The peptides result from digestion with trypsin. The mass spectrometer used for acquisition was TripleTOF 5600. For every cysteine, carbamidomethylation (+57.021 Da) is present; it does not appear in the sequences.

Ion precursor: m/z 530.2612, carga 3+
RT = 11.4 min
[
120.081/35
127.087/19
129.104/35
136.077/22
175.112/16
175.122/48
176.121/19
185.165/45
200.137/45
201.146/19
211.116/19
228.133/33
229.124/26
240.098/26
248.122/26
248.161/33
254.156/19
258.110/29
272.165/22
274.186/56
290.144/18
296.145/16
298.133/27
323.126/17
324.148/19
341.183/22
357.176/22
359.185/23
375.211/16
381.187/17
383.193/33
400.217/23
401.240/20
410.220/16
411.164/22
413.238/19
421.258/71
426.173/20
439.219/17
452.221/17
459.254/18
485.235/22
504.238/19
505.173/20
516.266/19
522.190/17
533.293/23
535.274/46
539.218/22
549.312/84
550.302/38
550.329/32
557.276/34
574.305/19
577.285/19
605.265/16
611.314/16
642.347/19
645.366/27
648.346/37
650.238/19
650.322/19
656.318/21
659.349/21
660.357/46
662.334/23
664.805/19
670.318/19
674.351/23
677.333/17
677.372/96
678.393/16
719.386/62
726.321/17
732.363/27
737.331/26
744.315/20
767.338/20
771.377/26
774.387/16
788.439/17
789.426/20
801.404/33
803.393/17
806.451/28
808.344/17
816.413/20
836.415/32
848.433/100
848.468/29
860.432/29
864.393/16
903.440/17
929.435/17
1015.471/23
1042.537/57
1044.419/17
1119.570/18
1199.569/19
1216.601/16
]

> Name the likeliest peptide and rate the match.
NLEQANNQQQFVR
Estimated confidence: good

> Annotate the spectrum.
[(175.122, "y(1) +R"), (274.186, "y(2) +V"), (421.258, "y(3) +F"), (549.312, "y(4) +Q"), (677.372, "y(5) +Q"), (228.133, "b(2) +NL"), (357.176, "b(3) +E"), (485.235, "b(4) +Q"), (670.318, "b(6) +AN"), (660.357, "y(5)-NH3"), (767.338, "b(7)-NH3"), (200.137, "a(2)"), (120.081, "F immonium")]

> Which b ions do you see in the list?
b2, b3, b4 and b6.

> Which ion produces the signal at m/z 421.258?
The annotation at m/z 421.258 is y(3), which stands for the last 3 residues (FVR), charge 1+.

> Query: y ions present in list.
y1, y2, y3, y4 and y5.